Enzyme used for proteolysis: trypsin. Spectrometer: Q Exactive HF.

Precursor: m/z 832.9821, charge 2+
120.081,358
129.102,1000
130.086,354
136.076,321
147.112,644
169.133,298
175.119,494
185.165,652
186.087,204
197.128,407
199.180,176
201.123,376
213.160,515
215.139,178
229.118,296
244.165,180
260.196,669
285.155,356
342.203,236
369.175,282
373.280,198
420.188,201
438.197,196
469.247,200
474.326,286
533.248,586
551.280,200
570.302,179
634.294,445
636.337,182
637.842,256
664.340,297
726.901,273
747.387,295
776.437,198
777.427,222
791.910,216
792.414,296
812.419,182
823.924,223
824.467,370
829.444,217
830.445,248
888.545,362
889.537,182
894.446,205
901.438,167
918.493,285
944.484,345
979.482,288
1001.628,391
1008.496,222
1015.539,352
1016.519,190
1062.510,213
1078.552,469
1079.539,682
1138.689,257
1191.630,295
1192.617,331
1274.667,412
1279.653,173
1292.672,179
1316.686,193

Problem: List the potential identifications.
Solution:
#1 IVEANHLSDVITILK | 0.99

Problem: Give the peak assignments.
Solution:
y(1)-H2O 129.102
y(1)-NH3 130.086
y(1) 147.112
a(2) 185.165
b(2) 213.160
y(2) 260.196
b(3) 342.203
y(3) 373.280
y(4) 474.326
b(12)-H2O(2+) 637.842
b(6) 664.340
y(13)(2+) 726.901
y(14)(2+) 776.437
b(7) 777.427
precursor-NH3(2+) 824.467
y(8) 888.545
b(9) 979.482
y(9) 1001.628
b(10) 1078.552
y(10) 1138.689
b(11) 1191.630
b(12)-H2O 1274.667
b(12) 1292.672
Another precursor seems to contribute: QGVTSLANFITPNM[Oxidation]R (2+), giving y(1) 175.119, b(2) 186.087, b(3) 285.155, y(4) 533.248, y(5) 634.294, y(7) 894.446, y(8) 1008.496, y(10) 1192.617